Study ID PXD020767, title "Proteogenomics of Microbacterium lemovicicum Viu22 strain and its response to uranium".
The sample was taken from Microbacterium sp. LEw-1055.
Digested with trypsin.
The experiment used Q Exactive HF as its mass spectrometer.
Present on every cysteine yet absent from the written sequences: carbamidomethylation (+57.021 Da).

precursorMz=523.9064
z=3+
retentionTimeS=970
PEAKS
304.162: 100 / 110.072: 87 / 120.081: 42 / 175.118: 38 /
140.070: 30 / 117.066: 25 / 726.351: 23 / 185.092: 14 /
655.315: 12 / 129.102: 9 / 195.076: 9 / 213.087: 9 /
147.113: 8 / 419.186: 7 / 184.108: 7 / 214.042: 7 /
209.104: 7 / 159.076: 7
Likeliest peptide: QTGSFGEHAHVDER - fairly confident
Elemental formula: C65H96N22O24
Calculated monoisotopic mass: 1568.6968 Da
Error: +0.4 ppm
Cleavages seen: 5 of 13
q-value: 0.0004
Protein match: Translational GTPase TypA (typA, A0ACD4B2Q7)
Protein positions: 32-45
Peak annotations: 110.072 -> immonium H, 120.081 -> immonium F, 159.076 -> int TG, 175.118 -> y1, 209.104 -> int HA, 213.087 -> b2-NH3, 304.162 -> y2, 419.186 -> y3, 655.315 -> y5, 726.351 -> y6